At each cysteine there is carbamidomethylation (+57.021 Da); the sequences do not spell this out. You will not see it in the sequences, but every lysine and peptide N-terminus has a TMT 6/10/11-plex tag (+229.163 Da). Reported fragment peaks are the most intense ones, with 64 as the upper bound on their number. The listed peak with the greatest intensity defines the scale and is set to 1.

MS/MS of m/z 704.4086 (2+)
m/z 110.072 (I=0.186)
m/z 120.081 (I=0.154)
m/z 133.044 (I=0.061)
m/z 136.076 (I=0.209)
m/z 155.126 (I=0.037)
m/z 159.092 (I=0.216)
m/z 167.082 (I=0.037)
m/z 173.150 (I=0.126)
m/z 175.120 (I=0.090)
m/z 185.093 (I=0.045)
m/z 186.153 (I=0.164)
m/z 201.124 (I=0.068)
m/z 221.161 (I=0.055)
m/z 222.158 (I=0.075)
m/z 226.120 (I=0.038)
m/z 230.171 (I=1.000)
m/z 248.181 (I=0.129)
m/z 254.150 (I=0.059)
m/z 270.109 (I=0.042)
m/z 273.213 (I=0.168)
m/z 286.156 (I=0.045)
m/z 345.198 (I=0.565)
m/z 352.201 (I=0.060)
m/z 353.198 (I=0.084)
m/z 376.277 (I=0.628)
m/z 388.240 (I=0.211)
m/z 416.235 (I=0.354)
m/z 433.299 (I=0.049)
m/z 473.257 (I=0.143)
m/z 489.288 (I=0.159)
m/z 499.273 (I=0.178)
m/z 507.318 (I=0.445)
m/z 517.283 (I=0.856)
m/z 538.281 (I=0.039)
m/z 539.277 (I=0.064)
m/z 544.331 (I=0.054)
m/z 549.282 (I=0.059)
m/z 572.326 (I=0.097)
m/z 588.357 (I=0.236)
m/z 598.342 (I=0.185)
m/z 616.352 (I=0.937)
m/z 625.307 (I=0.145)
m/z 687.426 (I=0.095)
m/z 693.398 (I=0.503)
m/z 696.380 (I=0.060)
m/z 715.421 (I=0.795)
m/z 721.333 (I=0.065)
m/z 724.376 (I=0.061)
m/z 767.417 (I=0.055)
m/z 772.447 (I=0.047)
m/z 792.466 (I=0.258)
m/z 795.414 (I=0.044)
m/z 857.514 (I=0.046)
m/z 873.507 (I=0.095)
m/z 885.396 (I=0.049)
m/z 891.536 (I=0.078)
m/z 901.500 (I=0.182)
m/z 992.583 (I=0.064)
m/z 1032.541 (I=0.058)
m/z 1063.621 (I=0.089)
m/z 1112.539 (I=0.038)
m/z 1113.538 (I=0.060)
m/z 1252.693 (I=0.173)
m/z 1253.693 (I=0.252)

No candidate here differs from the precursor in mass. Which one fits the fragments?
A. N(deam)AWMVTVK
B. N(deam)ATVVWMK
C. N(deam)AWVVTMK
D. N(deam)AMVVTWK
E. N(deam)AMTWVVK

The answer is B.

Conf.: 99%
Annotated peaks: 159.092 is imm. W | 201.124 is internal TV | 230.171 is cleaved tag | 286.156 is internal VW | 345.198 is b1 | 376.277 is y1 | 388.240 is a2 | 416.235 is b2 | 489.288 is a3 | 499.273 is b3-H2O | 507.318 is y2 | 517.283 is b3 | 588.357 is a4 | 598.342 is b4-H2O | 616.352 is b4 | 687.426 is a5 | 693.398 is y3 | 715.421 is b5 | 792.466 is y4 | 873.507 is a6 | 891.536 is y5 | 901.500 is b6 | 992.583 is y6 | 1032.541 is b7 | 1063.621 is y7